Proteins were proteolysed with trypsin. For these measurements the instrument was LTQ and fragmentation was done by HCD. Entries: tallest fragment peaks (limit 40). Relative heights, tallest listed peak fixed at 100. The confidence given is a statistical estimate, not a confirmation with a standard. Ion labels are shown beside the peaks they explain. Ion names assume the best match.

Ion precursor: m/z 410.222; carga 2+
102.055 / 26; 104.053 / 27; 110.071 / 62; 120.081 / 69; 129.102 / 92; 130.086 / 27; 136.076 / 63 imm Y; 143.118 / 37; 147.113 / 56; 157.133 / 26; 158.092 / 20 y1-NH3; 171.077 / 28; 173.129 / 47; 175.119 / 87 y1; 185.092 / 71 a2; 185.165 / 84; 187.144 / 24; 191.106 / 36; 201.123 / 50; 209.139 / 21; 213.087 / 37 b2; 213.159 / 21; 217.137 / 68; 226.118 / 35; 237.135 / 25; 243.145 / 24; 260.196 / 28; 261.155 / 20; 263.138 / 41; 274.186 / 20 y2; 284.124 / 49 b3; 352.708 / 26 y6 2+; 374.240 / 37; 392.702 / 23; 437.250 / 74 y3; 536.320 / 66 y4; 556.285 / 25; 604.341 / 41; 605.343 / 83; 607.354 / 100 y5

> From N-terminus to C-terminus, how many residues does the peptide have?
Its length is 7 residues.

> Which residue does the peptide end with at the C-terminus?
Arginine, written R.

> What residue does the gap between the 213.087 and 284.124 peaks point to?
gap=71.037; residue=alanine (A); residue mass=71.037

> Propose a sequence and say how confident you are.
DPAVYVR (0.99)

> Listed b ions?
b2 and b3.

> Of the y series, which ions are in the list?
y1, y2, y3, y4, y5 and y6.